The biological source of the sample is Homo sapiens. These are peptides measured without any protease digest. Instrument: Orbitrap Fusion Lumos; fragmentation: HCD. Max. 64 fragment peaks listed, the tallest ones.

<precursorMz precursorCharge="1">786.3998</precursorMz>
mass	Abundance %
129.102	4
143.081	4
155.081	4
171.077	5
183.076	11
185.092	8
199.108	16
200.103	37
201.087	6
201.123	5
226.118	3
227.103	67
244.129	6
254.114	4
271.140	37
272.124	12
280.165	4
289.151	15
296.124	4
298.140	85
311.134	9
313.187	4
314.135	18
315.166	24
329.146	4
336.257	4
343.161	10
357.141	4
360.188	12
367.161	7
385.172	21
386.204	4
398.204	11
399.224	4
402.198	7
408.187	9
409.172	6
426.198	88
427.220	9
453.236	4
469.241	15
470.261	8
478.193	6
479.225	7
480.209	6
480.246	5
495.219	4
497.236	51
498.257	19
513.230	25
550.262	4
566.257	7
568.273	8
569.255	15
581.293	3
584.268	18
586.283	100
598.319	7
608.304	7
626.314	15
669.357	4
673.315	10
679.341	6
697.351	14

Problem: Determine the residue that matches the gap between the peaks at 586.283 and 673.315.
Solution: They sit 87.032 apart, and that matches serine (S) (residue mass 87.032).

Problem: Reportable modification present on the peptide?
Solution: None.

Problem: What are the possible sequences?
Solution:
1. ISPEAQAA	99%

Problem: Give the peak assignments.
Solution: 289.151 -> y3; 360.188 -> y4; 586.283 -> y6; 673.315 -> y7; 201.123 -> b2; 427.220 -> b4; 498.257 -> b5; 626.314 -> b6; 697.351 -> b7; 143.081 -> y2-H2O; 271.140 -> y3-H2O; 343.161 -> y4-NH3; 568.273 -> y6-H2O; 569.255 -> y6-NH3; 480.246 -> b5-H2O; 608.304 -> b6-H2O; 679.341 -> b7-H2O; 399.224 -> a4; 470.261 -> a5; 598.319 -> a6; 669.357 -> a7; 296.124 -> internal-SPE-H2O; 298.140 -> internal-PEA; 311.134 -> internal-EAQ-H2O; 314.135 -> internal-SPE; 329.146 -> internal-EAQ; 385.172 -> internal-SPEA; 426.198 -> internal-PEAQ; 497.236 -> internal-PEAQA

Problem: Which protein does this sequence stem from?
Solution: Elastin (ELN, P15502), residues 437 to 444.

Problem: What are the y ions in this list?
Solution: y3, y4, y6 and y7.